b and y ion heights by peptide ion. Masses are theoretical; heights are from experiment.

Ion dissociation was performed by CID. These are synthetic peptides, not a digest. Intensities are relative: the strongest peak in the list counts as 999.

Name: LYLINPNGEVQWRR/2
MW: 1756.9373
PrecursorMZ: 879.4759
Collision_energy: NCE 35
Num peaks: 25
277.155 558 b2
390.239 676 b3
465.749 29 y7^2
503.323 88 b4
517.299 29 y3
522.770 88 y8^2
571.297 999 y9^2
617.366 147 b5
628.318 793 y10^2
645.358 88 y4
684.860 382 y11^2
714.419 88 b6
741.402 558 y12^2
744.426 646 y5
822.934 264 y13^2
828.461 147 b7
885.483 88 b8
930.490 147 y7
1014.525 118 b9
1044.533 29 y8
1113.594 59 b10
1141.586 441 y9
1255.629 264 y10
1368.713 88 y11
1583.833 588 b13

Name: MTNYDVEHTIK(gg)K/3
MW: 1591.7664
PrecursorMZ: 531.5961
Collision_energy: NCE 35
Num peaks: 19
233.095 110 b2
347.138 10 b3
370.724 40 y5^2
389.251 30 y2
435.246 10 y6^2
484.780 150 y7^2
495.703 20 b8^2
502.335 20 y3
510.202 70 b4
542.293 100 y8^2
603.382 40 y4
623.825 250 y9^2
625.229 40 b5
680.846 999 y10^2
723.838 30 b11^2
724.297 20 b6
731.370 849 y11^2
740.441 30 y5
869.484 10 y6

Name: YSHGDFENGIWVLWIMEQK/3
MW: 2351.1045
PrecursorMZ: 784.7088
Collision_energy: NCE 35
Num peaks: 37
275.171 20 y2
404.214 320 y3
417.713 20 y6^2
445.183 20 b4
474.255 20 y7^2
504.196 20 b9^2
523.789 20 y8^2
535.254 260 y4
560.210 30 b5
616.828 90 y9^2
648.339 170 y5
653.778 90 b11^2
673.370 20 y10^2
701.881 30 y11^2
703.312 230 b12^2
707.278 20 b6
758.903 30 y12^2
759.854 350 b13^2
834.418 370 y6
836.321 40 b7
852.894 230 b14^2
896.958 10 y14^2
909.436 440 b15^2
947.502 220 y7
950.364 30 b8
974.956 999 b16^2
982.982 10 y16^2
1007.385 30 b9
1039.477 150 b17^2
1046.570 90 y8
1095.028 30 y18^2
1103.507 150 b18^2
1120.469 100 b10
1232.650 80 y9
1306.549 20 b11
1405.617 20 b12
1518.701 20 b13

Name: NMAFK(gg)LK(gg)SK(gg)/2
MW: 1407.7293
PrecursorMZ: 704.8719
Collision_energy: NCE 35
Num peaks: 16
246.091 240 b2
261.156 230 y1
317.128 390 b3
348.188 799 y2
464.196 120 b4
473.277 40 y5^2
546.812 120 y6^2
582.330 490 y7^2
590.326 649 y3
647.850 999 y8^2
819.418 320 b6
945.548 549 y5
1061.556 819 b7
1092.616 519 y6
1148.588 310 b8
1163.653 290 y7

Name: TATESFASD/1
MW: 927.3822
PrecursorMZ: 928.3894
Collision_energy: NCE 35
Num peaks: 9
403.182 48 b4
439.182 71 y4
490.214 166 b5
526.214 262 y5
637.283 571 b6
655.257 166 y6
708.320 999 b7
756.305 547 y7
795.352 761 b8

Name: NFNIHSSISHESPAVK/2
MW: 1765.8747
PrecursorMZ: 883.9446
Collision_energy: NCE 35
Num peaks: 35
262.119 75 b2
317.218 30 y3
376.162 164 b3
414.271 164 y4
489.246 134 b4
501.303 253 y5
527.780 30 y10^2
571.296 15 y11^2
626.305 432 b5
630.346 194 y6
633.797 373 b11^2
639.826 149 y12^2
677.313 89 b12^2
696.367 119 y13^2
713.337 239 b6
725.839 45 b13^2
753.389 239 y14^2
761.358 432 b14^2
767.405 164 y7
800.369 134 b7
810.892 656 b15^2
826.923 164 y15^2
854.437 477 y8
913.453 149 b8
967.521 239 y9
1000.485 149 b9
1054.553 477 y10
1137.544 75 b10
1141.585 910 y11
1266.586 492 b11
1278.644 999 y12
1353.618 432 b12
1391.728 89 y13
1521.708 89 b14
1620.776 60 b15